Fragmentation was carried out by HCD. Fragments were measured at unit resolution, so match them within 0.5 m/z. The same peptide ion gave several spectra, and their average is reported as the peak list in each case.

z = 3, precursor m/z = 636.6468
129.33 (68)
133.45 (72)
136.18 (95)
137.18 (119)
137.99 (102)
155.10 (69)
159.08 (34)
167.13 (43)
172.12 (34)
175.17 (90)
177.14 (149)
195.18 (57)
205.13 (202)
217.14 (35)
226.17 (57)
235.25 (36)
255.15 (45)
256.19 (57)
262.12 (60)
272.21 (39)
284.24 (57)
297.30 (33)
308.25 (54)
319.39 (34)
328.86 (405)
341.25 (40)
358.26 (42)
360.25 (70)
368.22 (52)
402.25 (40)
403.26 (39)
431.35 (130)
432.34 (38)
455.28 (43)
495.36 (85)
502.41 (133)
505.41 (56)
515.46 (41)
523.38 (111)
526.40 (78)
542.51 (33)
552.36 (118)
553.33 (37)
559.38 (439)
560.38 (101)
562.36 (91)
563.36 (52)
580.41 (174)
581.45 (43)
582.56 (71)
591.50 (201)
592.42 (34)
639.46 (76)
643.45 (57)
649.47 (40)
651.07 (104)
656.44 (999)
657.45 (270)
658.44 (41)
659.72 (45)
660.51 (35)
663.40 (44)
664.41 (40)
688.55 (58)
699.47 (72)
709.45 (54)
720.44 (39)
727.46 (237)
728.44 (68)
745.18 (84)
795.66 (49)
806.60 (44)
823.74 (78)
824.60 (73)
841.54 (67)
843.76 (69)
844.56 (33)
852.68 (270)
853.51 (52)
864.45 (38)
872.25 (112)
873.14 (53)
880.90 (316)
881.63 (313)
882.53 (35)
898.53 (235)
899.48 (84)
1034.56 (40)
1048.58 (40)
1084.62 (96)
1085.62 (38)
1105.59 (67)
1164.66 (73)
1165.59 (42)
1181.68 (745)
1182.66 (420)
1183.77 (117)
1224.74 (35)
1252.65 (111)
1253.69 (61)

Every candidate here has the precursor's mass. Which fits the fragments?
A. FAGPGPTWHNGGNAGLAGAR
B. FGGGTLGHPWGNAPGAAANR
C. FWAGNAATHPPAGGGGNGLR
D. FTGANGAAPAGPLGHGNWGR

Option B.

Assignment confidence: 0.99
Annotated peaks:
175.17  y1
360.25  y3
431.35  y4
502.41  y5
559.38  y6
656.44  y7
328.86  y7++
841.54  y9
898.53  y10
1084.62  y11
688.55  y14++
745.18  y15++
795.66  y16++
852.68  y18++
880.90  y19++
205.13  b2
262.12  b3
1252.65  b13
272.21  y2-NH3
872.25  y19-H2O++
402.25  b5-H2O
177.14  a2
562.36  a7
591.50  y12++ or b12++
727.46  y8 or b8
1181.68  y12 or b12
432.34  y4 isotope
560.38  y6 isotope
657.45  y7 isotope
899.48  y10 isotope
1085.62  y11 isotope
1253.69  b13 isotope